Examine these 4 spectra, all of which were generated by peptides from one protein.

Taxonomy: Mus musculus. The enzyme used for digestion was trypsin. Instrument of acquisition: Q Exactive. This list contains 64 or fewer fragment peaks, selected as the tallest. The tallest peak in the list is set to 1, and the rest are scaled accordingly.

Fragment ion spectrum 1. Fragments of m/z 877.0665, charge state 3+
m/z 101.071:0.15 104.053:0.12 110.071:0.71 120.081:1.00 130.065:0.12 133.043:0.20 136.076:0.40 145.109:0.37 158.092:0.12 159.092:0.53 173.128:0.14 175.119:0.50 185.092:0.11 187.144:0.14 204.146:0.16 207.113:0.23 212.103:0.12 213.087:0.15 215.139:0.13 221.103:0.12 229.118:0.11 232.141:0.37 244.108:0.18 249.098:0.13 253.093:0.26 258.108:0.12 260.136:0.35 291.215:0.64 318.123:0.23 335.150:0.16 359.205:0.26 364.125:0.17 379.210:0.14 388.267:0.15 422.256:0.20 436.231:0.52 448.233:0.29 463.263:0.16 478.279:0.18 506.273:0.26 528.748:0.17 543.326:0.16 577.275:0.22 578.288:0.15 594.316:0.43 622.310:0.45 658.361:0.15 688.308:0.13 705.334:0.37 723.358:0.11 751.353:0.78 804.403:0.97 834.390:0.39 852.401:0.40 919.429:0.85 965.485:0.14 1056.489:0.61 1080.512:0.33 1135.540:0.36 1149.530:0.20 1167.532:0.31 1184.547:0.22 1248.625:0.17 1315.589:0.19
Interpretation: [iTRAQ4plex]-SFGWETLDSFMQHDVQELC[Carbamidomethyl]R
Reliability: very high
Fragment assignments: 101.071 -> imm(Q), 104.053 -> imm(M), 110.071 -> imm(H), 120.081 -> imm(F), 133.043 -> imm(C(cam)), 145.109 -> tag ion, 158.092 -> y1-NH3, 159.092 -> imm(W), 175.119 -> y1, 187.144 -> int TL-CO, 204.146 -> a1, 215.139 -> int TL, 229.118 -> int LD, 232.141 -> b1, 244.108 -> int GW, 253.093 -> int HD, 258.108 -> int QE, 318.123 -> y2-NH3, 335.150 -> y2, 379.210 -> b2, 436.231 -> b3, 448.233 -> y3, 528.748 -> y8^2, 577.275 -> y4, 594.316 -> a4, 622.310 -> b4, 688.308 -> y5-NH3, 705.334 -> y5, 723.358 -> a5, 751.353 -> b5, 804.403 -> y6, 834.390 -> b6-H2O, 852.401 -> b6, 919.429 -> y7, 965.485 -> b7, 1056.489 -> y8, 1080.512 -> b8, 1149.530 -> b9-H2O, 1184.547 -> y9, 1315.589 -> y10

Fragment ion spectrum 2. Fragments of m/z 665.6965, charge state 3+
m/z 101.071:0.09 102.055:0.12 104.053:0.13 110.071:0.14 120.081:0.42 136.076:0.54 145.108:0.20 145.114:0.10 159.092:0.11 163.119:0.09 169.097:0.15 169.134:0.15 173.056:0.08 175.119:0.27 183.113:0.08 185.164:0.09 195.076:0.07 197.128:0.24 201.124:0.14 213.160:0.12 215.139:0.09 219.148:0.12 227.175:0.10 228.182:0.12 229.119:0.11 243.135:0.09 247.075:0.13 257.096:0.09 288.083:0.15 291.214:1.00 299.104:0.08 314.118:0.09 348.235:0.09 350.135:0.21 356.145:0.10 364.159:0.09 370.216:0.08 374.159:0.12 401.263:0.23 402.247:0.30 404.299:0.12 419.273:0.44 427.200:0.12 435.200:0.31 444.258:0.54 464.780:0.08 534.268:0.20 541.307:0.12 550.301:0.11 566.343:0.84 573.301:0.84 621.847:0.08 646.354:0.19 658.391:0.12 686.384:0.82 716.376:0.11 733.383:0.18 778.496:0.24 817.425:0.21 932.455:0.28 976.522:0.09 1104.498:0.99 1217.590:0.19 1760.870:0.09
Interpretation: [iTRAQ4plex]-ALDELMDGDIIVFQK[iTRAQ4plex]
Reliability: very high
Fragment assignments: 101.071 -> imm(Q), 102.055 -> imm(E), 104.053 -> imm(M), 120.081 -> imm(F), 145.108 -> tag ion, 173.056 -> int DG, 185.164 -> int IV-CO, 201.124 -> int LD-CO, 213.160 -> int IV, 215.139 -> int EL-CO, 227.175 -> int II, 229.119 -> int LD, 243.135 -> int EL, 247.075 -> int MD, 288.083 -> int DGD, 291.214 -> y1, 401.263 -> y2-H2O, 402.247 -> y2-NH3, 419.273 -> y2, 444.258 -> b3, 566.343 -> y3, 573.301 -> b4, 658.391 -> a5, 686.384 -> b5, 778.496 -> y5, 817.425 -> b6, 932.455 -> b7, 1104.498 -> b9, 1217.590 -> b10

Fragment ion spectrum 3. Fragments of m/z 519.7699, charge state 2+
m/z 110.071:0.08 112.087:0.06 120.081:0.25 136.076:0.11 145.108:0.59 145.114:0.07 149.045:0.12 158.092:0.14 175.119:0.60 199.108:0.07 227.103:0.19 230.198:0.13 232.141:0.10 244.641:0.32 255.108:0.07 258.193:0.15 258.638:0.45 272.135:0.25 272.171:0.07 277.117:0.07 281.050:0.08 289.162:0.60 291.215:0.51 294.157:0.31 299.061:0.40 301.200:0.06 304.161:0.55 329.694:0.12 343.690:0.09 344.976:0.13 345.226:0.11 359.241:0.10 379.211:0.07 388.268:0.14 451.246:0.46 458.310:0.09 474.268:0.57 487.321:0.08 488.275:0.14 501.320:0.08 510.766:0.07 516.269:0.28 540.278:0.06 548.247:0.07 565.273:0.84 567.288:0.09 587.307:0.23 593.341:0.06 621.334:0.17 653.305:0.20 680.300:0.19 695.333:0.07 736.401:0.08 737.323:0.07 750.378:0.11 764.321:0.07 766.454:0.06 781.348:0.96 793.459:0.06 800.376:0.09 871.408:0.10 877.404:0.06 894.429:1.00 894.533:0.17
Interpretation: [iTRAQ4plex]-ITDFENR
Reliability: very high
Fragment assignments: 112.087 -> imm(R-NH3), 120.081 -> imm(F), 145.108 -> tag ion, 158.092 -> y1-NH3, 175.119 -> y1, 230.198 -> a1, 258.193 -> b1, 272.135 -> y2-NH3, 289.162 -> y2, 359.241 -> b2, 474.268 -> b3, 510.766 -> parent-H2O^2, 548.247 -> y4-NH3, 565.273 -> y4, 593.341 -> a4, 621.334 -> b4, 680.300 -> y5, 750.378 -> b5, 764.321 -> y6-NH3, 781.348 -> y6

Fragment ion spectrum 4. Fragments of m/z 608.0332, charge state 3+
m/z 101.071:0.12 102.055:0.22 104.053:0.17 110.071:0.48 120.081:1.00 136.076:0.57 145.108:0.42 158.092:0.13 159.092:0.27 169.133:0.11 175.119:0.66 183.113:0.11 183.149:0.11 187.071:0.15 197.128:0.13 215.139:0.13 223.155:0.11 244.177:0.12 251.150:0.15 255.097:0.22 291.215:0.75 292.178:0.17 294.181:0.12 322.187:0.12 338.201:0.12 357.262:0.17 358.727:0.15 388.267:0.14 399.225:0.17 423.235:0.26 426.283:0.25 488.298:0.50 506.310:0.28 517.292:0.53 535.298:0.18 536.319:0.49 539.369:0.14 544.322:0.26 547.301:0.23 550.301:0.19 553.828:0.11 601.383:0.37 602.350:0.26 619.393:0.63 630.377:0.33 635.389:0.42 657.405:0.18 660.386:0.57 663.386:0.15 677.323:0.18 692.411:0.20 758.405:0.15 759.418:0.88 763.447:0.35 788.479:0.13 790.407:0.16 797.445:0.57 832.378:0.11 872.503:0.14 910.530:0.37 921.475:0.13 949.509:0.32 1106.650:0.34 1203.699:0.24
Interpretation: [iTRAQ4plex]-FLTLPPVLHLQLMR
Reliability: very high
Fragment assignments: 101.071 -> imm(Q), 104.053 -> imm(M), 110.071 -> imm(H), 120.081 -> imm(F), 145.108 -> tag ion, 158.092 -> y1-NH3, 169.133 -> int PV-CO, 175.119 -> y1, 197.128 -> int PV, 215.139 -> int LT, 223.155 -> int LH-CO, 251.150 -> int LH, 292.178 -> b1, 294.181 -> int PPV, 322.187 -> y5-NH3^2, 399.225 -> y6^2, 488.298 -> b3-H2O, 506.310 -> b3, 544.322 -> int PPVLH, 547.301 -> y4, 553.828 -> y9^2, 601.383 -> b4-H2O, 602.350 -> y10^2, 619.393 -> b4, 657.405 -> int PPVLHL, 660.386 -> y5, 797.445 -> y6, 910.530 -> y7, 1106.650 -> y9, 1203.699 -> y10

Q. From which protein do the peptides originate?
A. Ubiquitin carboxyl-terminal hydrolase 7 (Usp7, Q6A4J8).

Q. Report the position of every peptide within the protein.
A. SFGWETLDSFMQHDVQELCR (283-302), FLTLPPVLHLQLMR (396-409), ALDELMDGDIIVFQK (757-771), ITDFENR (886-892).

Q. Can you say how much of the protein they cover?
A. Of 1103 residues, they cover 56 (5%).